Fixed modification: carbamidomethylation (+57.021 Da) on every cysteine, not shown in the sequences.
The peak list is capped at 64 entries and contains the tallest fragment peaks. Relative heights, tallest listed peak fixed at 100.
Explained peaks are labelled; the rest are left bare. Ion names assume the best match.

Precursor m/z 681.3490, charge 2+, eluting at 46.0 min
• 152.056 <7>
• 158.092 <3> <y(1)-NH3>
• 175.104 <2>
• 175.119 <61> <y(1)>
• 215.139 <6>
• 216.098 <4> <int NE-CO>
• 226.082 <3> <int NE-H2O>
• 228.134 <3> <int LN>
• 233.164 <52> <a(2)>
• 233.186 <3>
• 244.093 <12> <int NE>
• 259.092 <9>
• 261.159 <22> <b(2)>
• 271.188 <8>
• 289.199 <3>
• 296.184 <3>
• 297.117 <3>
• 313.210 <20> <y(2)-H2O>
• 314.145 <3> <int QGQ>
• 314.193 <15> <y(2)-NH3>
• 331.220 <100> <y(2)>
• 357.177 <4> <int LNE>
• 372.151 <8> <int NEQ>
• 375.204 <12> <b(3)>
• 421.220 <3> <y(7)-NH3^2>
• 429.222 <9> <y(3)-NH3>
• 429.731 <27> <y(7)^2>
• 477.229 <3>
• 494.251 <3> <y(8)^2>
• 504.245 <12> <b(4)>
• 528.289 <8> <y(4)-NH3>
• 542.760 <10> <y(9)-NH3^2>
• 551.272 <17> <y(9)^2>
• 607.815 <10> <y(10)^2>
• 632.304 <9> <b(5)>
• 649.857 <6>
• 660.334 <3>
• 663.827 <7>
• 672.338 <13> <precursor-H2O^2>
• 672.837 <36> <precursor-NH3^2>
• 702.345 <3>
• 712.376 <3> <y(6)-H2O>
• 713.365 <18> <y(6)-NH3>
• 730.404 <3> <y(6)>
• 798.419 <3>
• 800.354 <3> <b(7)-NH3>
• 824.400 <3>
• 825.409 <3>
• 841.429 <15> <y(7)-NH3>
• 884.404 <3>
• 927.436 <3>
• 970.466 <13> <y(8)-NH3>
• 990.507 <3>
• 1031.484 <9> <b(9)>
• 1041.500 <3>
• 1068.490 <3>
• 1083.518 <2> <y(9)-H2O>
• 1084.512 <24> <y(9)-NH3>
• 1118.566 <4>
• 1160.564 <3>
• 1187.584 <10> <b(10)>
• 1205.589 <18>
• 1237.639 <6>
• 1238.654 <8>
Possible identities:
#1 FLNEQGQVDRR (high, 99%)
Modified residues: none; Cleavages seen: 7 of 10; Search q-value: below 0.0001; Protein's organism: Ruegeria pomeroyi; Order taken from the database: G6-D9

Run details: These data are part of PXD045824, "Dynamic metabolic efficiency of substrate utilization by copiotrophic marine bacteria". Organisms in this study: Alteromonas macleodii and Ruegeria pomeroyi DSS-3. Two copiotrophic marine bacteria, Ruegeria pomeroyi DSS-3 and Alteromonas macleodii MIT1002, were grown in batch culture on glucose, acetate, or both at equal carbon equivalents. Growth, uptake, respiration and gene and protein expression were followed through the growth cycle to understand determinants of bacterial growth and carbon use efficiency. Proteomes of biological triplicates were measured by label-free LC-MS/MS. Sample details: strain: DSS-3; material: cells; medium: acetate. Proteins were digested with trypsin. Measured on Orbitrap Fusion.